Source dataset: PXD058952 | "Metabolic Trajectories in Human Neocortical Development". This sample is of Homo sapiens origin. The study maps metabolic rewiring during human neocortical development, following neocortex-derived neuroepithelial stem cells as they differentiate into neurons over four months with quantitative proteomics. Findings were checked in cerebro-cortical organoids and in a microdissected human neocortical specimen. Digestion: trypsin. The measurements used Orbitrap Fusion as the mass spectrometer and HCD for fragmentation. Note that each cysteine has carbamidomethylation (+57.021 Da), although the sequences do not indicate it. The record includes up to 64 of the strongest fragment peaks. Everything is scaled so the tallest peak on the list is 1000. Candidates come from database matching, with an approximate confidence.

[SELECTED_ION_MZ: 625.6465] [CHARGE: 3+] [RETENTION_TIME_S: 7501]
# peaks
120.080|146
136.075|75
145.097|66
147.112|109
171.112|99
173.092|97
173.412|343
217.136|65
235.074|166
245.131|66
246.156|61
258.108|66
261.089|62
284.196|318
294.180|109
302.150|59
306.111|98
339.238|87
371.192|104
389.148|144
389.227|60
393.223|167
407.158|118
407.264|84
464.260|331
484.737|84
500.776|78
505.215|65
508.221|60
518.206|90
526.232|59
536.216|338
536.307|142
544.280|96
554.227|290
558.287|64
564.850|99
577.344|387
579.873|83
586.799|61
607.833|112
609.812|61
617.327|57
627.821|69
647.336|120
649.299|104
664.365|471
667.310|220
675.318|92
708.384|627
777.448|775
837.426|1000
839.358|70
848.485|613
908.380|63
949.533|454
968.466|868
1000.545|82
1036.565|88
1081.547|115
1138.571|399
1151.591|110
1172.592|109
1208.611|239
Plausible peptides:
1) M[+15.9949]SATFIGN[+0.9840]STAIQELFK (very high)
Modified residues: oxidation on M1 and deamidation on N8
Elemental formula: C83H131N19O28S
Calculated monoisotopic mass: 1873.9132 Da
Precursor error: +2.4 ppm
Intensity explained: 47%
Bond coverage: 15 of 16
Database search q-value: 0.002
Observed mass: 1873.918 Da
Order not shown by the fragments: M1-S2
Identified fragments:
m/z 120.08: imm. F
m/z 145.10: int. AT-CO
m/z 147.11: y1
m/z 171.11: int. IG
m/z 173.09: int. AT
m/z 235.07: b2
m/z 258.11: int. QE
m/z 294.18: y2
m/z 306.11: b3
m/z 371.19: int. IQE
m/z 389.15: b4-H2O
m/z 389.23: y6^2+
m/z 407.16: b4
m/z 407.26: y3
m/z 526.23: a5
m/z 536.22: b5-H2O
m/z 536.31: y4
m/z 554.23: b5
m/z 647.34: y5-NH3
m/z 649.30: b6-H2O
m/z 664.37: y5
m/z 667.31: b6
m/z 777.45: y6
m/z 839.36: b8
m/z 848.49: y7
m/z 908.38: b9-H2O
m/z 949.53: y8
m/z 1036.57: y9
m/z 1151.59: y10
m/z 1208.61: y11